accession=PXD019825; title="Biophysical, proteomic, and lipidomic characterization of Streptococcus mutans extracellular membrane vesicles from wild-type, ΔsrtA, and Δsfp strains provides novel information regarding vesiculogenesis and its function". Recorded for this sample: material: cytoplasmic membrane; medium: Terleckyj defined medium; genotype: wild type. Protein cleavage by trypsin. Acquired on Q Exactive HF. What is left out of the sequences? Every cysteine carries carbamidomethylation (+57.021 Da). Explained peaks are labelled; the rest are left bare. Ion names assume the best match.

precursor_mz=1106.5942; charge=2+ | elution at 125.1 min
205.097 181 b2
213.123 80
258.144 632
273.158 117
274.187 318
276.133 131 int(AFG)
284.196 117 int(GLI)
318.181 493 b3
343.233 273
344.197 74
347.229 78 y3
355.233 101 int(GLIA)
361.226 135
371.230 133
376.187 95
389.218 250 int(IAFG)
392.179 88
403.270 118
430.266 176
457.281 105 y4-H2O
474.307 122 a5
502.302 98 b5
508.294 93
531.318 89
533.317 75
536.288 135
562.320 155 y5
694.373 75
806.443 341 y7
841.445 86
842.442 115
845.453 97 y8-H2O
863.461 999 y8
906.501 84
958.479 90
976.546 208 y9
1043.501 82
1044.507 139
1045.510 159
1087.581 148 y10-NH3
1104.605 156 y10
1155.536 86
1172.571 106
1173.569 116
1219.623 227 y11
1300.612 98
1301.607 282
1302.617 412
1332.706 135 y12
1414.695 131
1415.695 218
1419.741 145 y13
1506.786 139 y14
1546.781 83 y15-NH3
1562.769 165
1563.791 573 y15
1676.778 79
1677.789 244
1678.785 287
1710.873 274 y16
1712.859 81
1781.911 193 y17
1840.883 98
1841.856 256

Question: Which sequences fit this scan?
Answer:
1. FGLIAFGSSLDQIGPFSQTVK (prob. 0.90)

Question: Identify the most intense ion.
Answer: m/z 863.461 is labelled y8, which refers to the last 8 residues (GPFSQTVK), charge 1+.

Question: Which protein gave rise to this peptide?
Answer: Glutamyl-tRNA(Gln) amidotransferase subunit A (gatA, Q8DSG5), residues 199 to 219.

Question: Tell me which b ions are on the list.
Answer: b2, b3 and b5.